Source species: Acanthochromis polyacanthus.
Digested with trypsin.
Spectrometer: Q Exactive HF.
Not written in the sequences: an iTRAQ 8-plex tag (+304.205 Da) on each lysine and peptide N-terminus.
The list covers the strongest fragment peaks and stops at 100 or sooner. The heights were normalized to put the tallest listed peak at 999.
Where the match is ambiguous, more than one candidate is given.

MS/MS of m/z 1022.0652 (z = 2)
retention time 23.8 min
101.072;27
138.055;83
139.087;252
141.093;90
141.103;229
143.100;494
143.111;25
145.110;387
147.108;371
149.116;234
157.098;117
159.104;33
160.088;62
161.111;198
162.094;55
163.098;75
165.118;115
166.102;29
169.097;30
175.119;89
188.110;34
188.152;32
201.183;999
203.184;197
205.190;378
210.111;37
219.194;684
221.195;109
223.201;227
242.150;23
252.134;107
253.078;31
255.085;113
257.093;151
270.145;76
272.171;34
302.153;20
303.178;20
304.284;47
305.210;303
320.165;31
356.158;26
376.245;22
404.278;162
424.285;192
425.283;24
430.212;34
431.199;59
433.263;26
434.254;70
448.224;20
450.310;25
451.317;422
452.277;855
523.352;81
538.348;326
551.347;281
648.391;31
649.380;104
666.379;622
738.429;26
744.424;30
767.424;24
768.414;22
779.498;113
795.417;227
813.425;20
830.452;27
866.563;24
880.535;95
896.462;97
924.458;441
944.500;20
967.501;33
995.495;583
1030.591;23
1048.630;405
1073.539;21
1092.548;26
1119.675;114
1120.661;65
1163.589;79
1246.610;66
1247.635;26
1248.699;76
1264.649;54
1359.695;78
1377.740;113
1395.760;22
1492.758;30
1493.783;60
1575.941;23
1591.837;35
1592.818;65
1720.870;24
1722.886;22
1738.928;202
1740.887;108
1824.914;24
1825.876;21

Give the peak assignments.
451.317 = y1 +K, 538.348 = y2 +S, 779.498 = y4 +IQ, 880.535 = y5 +T, 1048.630 = y7 +PA, 1119.675 = y8 +A, 1248.699 = y9 +E, 1492.758 = y11 +DE, 1591.837 = y12 +V, 452.277 = b1 +F, 551.347 = b2 +V, 666.379 = b3 +D, 795.417 = b4 +E, 924.458 = b5 +E, 995.495 = b6 +A, 1092.548 = b7 +P, 1163.589 = b8 +A, 1264.649 = b9 +T, 1377.740 = b10 +I, 1592.818 = b12 +QS, 648.391 = y3-H2O, 649.380 = y3-NH3, 1246.610 = b9-H2O, 1359.695 = b10-H2O, 424.285 = a1, 523.352 = a2, 767.424 = a4, 896.462 = a5, 967.501 = a6, 141.103 = AP-CO internal, 169.097 = AP internal, 242.150 = IQ internal, 252.134 = PAT-H2O internal, 270.145 = PAT internal, 101.072 = imm(Q), 305.210 = intact tag

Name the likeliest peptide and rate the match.
FVDEEAPATIQSK [0.99]

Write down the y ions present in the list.
y1, y2, y4, y5, y7, y8, y9, y11 and y12.

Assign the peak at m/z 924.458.
The ion observed at m/z 924.458 is b5. It represents the first 5 residues (FVDEE), charge 1+.